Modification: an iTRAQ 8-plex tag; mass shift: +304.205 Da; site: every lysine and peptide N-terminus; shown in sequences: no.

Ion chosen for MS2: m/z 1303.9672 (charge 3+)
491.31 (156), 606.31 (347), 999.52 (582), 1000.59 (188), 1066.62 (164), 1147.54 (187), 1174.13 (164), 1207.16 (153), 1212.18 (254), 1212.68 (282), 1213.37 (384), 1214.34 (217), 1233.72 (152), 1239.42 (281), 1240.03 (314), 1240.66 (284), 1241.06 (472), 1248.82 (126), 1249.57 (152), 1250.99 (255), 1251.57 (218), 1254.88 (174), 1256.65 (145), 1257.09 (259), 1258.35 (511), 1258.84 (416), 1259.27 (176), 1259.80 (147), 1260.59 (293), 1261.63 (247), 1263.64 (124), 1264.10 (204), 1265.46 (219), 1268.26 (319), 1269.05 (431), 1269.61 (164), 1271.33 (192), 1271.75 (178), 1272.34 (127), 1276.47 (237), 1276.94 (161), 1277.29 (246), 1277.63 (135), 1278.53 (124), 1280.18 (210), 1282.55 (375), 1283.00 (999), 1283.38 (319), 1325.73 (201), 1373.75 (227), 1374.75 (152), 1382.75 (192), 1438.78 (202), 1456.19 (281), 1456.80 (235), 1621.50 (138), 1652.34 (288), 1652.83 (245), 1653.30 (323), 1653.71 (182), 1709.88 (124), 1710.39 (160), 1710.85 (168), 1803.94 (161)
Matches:
#1 ADN(deam)NFNKEQQN(deam)AFYEILNM(ox)PNLNEEQR, 15%
#2 ADN(deam)NFNKEQ(deam)QNAFYEILNM(ox)PNLNEEQR, 10%
#3 ADN(deam)NFNKEQQ(deam)NAFYEILNM(ox)PNLNEEQR, 10%
#4 ADN(deam)N(deam)FNKEQQNAFYEILNM(ox)PNLNEEQR, 10%
Ion assignments, taking the likeliest candidate: 999.52 is y_8+; 1260.59 is y_10+; 1373.75 is y_11+; 1249.57 is y_20++; 1710.39 is y_25++; 491.31 is b_2+; 606.31 is b_3+; 1066.62 is b_13++; 1212.68 is b_15++; 1269.05 is b_16++; 1325.73 is b_17++; 1382.75 is b_18++; 1240.03 is y_20-H2O++; 1456.19 is b_19++ or y_21-H2O++; 1652.83 is y_24++ or b_9-H2O+; 1000.59 is y_8+ 13C; 1261.63 is y_10+ 13C; 1374.75 is y_11+ 13C

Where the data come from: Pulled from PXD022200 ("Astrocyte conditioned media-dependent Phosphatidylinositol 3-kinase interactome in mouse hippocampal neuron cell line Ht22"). Organism: Mus musculus. Cleavage enzyme: trypsin. The measurements used Orbitrap Fusion as the mass spectrometer and CID for fragmentation. Low-resolution MS/MS; allow 0.5 m/z on fragment masses.